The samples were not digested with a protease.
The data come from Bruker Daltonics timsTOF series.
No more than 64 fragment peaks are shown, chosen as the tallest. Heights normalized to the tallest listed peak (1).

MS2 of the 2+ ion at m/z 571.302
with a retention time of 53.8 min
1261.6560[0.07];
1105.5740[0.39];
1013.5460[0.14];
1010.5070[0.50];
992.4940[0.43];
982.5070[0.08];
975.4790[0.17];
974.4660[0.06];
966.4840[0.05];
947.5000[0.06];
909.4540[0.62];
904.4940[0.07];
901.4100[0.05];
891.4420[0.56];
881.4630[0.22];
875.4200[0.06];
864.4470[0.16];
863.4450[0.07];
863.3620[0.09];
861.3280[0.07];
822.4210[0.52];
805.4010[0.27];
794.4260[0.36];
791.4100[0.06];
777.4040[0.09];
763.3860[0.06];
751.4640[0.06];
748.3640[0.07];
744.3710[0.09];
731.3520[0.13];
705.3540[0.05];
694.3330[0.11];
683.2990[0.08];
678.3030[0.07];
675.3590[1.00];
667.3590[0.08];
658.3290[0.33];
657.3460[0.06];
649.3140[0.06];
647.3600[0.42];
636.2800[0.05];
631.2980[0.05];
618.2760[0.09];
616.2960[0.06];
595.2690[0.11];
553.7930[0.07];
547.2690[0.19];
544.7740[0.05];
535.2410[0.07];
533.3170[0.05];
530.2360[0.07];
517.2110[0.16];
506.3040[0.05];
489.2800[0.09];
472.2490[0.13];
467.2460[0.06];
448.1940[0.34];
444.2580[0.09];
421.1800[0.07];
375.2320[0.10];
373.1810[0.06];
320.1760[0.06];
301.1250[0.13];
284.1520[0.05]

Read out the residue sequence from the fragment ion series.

Precursor m/z 571.302 at 2+ works out to 1140.589 Da neutral mass.

b series from the N-terminal end, starting value H+ (1.007):
b 375.2320: +374.2247 = residues left unassigned
b 489.2800: +114.0480 = N
b 675.3590: +186.0790 = W
b 822.4210: +147.0620 = F
b 909.4540: +87.0330 = S
b 1010.5070: +101.0530 = T
From the final b ion to the whole peptide (MH+ minus water): 113.08 = L/I

These steps get as far as [374.2247 Da]NWFSTL, leaving the gaps open. Read L as L or I.

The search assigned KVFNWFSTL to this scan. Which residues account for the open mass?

The gap of 374.2247 is KVF, calculated 374.232.
Whole peptide: calculated 1140.597 Da, measured 1140.589.

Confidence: secure, 99%
Identified fragments: 301.1250 internal-NW, 320.1760 y3+, 375.2320 b3+, 421.1800 internal-WFS, 448.1940 internal-FNW, 467.2460 y4+, 472.2490 b4-NH3+, 489.2800 b4+, 547.2690 internal-VFNW, 595.2690 internal-FNWF, 647.3600 a5+, 657.3460 b5-H2O+, 658.3290 b5-NH3+, 675.3590 b5+, 794.4260 a6+, 805.4010 b6-NH3+, 822.4210 b6+, 881.4630 a7+, 891.4420 b7-H2O+, 909.4540 b7+, 982.5070 a8+, 992.4940 b8-H2O+, 1010.5070 b8+